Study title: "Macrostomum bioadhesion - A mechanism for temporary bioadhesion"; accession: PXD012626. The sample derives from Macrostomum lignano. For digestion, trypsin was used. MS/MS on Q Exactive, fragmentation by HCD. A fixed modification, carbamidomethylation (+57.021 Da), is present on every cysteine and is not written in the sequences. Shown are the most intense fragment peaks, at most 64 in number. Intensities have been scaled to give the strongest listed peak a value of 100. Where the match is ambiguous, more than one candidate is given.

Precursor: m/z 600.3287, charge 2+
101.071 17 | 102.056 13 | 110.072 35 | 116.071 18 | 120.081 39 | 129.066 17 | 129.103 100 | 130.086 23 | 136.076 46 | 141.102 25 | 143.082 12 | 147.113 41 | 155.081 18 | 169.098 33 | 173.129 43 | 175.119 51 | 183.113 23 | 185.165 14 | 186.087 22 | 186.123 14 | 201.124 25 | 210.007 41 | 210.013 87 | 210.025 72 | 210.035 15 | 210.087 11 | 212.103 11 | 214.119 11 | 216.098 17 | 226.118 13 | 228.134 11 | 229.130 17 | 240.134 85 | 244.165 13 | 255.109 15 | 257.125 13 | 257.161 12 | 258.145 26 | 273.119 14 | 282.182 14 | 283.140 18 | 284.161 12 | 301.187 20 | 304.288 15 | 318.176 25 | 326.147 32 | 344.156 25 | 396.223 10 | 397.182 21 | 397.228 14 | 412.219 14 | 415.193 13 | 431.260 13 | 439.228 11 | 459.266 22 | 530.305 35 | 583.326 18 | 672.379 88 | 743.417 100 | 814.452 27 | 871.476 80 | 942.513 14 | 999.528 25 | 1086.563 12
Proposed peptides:
  LSGAGAAAAAANVR, 99%
PTMs: none; Chemical formula: C49H86N18O17; Calculated mass: 1198.6418 Da; Precursor error: +0.8 ppm; Backbone bonds with an ion: 10 of 13; Order not shown by the fragments: A11-V13
Annotated peaks: 173.129 a2; 175.119 y1; 183.113 b2-H2O; 186.087 int(GAG); 201.124 b2; 214.119 int(AAA); 216.098 int(SGA); 240.134 b3-H2O; 257.125 int(AAN); 257.161 y2-NH3; 258.145 b3; 273.119 int(SGAG); 439.228 b6-H2O; 459.266 y4; 530.305 y5; 672.379 y7; 743.417 y8; 814.452 y9; 871.476 y10; 942.513 y11; 999.528 y12; 1086.563 y13